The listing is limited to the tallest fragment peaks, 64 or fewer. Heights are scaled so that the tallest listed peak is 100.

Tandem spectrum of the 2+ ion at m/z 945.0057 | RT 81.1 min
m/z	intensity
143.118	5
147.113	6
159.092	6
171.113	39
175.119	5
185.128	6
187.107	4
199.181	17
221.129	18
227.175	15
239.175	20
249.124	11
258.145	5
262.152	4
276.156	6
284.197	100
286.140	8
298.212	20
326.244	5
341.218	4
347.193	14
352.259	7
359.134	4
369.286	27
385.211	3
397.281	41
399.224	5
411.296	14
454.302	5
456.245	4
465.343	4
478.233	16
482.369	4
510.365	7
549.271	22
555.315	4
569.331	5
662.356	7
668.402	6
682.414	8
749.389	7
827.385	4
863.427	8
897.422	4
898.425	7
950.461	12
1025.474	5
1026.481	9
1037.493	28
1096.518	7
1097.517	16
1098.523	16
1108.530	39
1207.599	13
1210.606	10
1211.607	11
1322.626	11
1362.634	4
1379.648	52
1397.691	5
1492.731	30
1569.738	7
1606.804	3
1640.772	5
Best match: VALILGDVASSNSLAMAEK (prob. 99%)
Modified residues: none
Intensity explained: 72%
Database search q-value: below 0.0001
Protein's organism: Myxococcus xanthus
Neutral mass: 1887.997 Da
Stretches of unproven order: V1-A2
Marked peaks: a2 = 143.12, y1 = 147.11, b2 = 171.11, int(AL) = 185.13, int(LI-CO) = 199.18, int(LI) = 227.18, y2-H2O = 258.15, y2 = 276.16, b3 = 284.20, int(LGD) = 286.14, int(ALI) = 298.21, y3 = 347.19, a4 = 369.29, int(LGDV) = 385.21, b4 = 397.28, int(ILGD) = 399.22, int(ALIL) = 411.30, y4 = 478.23, a5 = 482.37, b5 = 510.37, y5 = 549.27, y6 = 662.36, b7 = 682.41, y7 = 749.39, y8 = 863.43, y9 = 950.46, y10 = 1037.49, y11 = 1108.53, y12 = 1207.60, y13 = 1322.63, y14 = 1379.65, y15 = 1492.73

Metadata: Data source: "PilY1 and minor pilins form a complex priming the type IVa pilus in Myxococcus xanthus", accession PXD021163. Taxonomy: Myxococcus xanthus DK 1622. Sample conditions: strain: DK1622 derivative. The proteins were cleaved with trypsin. Instrument used: Q Exactive.